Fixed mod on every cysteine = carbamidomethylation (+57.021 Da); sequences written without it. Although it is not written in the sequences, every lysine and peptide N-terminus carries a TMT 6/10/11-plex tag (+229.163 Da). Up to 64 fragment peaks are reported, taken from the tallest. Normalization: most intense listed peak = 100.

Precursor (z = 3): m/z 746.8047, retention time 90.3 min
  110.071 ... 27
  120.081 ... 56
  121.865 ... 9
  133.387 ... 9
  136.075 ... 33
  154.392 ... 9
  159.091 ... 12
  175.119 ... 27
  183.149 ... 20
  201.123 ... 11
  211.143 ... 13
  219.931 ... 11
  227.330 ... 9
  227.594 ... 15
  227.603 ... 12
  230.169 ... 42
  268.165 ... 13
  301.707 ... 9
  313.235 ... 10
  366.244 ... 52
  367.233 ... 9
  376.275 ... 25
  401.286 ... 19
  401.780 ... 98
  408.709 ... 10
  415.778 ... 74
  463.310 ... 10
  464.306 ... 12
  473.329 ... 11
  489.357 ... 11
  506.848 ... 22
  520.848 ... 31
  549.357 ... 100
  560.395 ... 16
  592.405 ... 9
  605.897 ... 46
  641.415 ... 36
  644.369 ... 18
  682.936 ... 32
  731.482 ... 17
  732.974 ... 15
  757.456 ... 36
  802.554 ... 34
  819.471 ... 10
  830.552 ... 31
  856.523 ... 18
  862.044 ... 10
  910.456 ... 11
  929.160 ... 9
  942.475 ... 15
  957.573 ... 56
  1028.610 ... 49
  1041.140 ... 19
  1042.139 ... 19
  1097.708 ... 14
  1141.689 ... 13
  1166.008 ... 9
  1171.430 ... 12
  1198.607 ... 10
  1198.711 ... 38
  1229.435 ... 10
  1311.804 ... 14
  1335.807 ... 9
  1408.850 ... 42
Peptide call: KGSVPLGLATVLQDLLR
Posterior probability: 99%
Monoisotopic mass: 2237.3877 Da
Mass error: +2.0 ppm
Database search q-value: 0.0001
Protein match: Charged multivesicular body protein 7 (Chmp7, Q8R1T1)
Protein's organism: Mus musculus
Observed mass: 2237.392 Da
Fragment ions: y1+ 175.119, y3+ 401.286, y5+ 644.369, y6+ 757.456, y7+ 856.523, y8+ 957.573, y9+ 1028.610, y10+ 1141.689, y11+ 1198.711, y12+ 1311.804, y13+ 1408.850, b3+ 731.482, b3++ 366.244, b4+ 830.552, b4++ 415.778, b5++ 464.306, b6++ 520.848, b7+ 1097.708, b7++ 549.357, b8++ 605.897, b9++ 641.415, b13++ 862.044, b10-H2O++ 682.936, a4+ 802.554, internal PL-CO 183.149, internal TV 201.123, internal PL 211.143, internal PLG 268.165, internal VPLG 367.233, whole tag 230.169

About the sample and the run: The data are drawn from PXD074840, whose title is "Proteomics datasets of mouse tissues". Species of origin: Mus musculus. Recorded for this sample: strain: C57BL/6N; sex: male and female mixed in TMT set. Digestion of the proteins employed trypsin. The fragmentation method was HCD, and the measurements were made on Orbitrap Exploris 240.